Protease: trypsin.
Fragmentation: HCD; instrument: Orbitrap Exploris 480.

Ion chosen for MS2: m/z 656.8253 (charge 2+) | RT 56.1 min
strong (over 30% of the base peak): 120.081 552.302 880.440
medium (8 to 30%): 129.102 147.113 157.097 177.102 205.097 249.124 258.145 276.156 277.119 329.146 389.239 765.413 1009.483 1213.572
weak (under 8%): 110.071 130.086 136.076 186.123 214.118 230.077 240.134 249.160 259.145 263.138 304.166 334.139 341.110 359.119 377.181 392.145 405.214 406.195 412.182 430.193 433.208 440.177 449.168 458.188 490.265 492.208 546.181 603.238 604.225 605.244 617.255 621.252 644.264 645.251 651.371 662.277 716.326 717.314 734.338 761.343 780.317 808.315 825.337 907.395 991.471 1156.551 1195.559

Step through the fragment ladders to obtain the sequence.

Given a precursor m/z of 656.8253 and a charge of 2+, the neutral mass equals 1311.636 Da.

y series from the C-terminal end, starting value H2O + H+ (19.018):
y1 147.113: +128.095 = K
y2 276.156: +129.043 = E
y3 389.239: +113.083 = L/I
y4 552.302: +163.063 = Y
y5 651.371: +99.069 = V
y6 765.413: +114.042 = N
y7 880.440: +115.027 = D
y8 1009.483: +129.043 = E
y9 1156.551: +147.068 = F
y10 1213.572: +57.021 = G
Final y -> MH+: 99.07 = V

b series from the N-terminal end, starting value H+ (1.007):
b? 157.097: +156.090 = possibly R, or G + V
b? 304.166: +147.069 = F
b? 433.208: +129.042 = E
b? 662.277: +229.069 = possibly D + N
b? 761.343: +99.066 = V

With a calculated mass of 1311.635 Da, VGFEDNVYIEK is the matched peptide. Telling L from I takes more than these masses.

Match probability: 99%
Peaks accounted for:
147.11: y1
276.16: y2
389.24: y3
552.30: y4
651.37: y5
765.41: y6
880.44: y7
1009.48: y8
1156.55: y9
1213.57: y10
157.10: b2
304.17: b3
433.21: b4
662.28: b6
761.34: b7
130.09: y1-NH3
258.15: y2-H2O
991.47: y8-H2O
1195.56: y10-H2O
644.26: b6-H2O
645.25: b6-NH3
129.10: a2
405.21: a4
177.10: int. GF-CO
186.12: int. NV-CO
205.10: int. GF
214.12: int. NV
230.08: int. DN
249.12: int. FE-CO
263.14: int. VY
277.12: int. FE
329.15: int. DNV
334.14: int. GFE
341.11: int. EDN-H2O
359.12: int. EDN
377.18: int. NVY
392.15: int. FED
406.20: int. YIE
449.17: int. GFED
458.19: int. EDNV
490.27: int. NVYI
492.21: int. DNVY
120.08: Imm-F
136.08: Imm-Y